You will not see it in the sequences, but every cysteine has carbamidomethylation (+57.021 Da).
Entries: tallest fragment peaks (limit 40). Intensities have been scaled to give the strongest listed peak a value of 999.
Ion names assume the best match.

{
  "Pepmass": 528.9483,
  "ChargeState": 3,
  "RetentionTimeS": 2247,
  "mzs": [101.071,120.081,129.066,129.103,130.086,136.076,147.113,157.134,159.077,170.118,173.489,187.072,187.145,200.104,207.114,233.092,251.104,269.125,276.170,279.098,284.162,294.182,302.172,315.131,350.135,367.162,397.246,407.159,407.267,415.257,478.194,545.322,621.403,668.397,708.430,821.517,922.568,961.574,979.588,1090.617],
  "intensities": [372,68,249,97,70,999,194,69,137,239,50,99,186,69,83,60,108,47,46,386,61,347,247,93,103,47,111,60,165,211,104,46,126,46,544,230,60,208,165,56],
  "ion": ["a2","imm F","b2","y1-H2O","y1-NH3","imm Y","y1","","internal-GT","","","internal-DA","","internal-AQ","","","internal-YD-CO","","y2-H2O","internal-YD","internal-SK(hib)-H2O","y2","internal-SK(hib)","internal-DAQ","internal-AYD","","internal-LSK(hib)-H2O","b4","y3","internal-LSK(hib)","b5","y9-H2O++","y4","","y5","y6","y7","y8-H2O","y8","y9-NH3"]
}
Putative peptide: GAYDAQGTLSK(hib)IFK
Reliability: probable, 90%
Modified residues: hydroxyisobutyrylation on K11
Elemental formula: C72H113N17O23
Monoisotopic mass: 1583.8195 Da
Precursor error: +2.2 ppm
Matched intensity: 88%
Backbone bonds with an ion: 11 of 13
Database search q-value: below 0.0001
Measured neutral mass: 1583.823 Da
Order not shown by the fragments: G1-A2, Y3-D4

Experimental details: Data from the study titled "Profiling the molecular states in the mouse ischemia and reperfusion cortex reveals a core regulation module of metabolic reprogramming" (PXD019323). Material from Mus musculus was analysed. Proteolysis: trypsin. Fragmentation by HCD; spectra measured on Q Exactive Plus.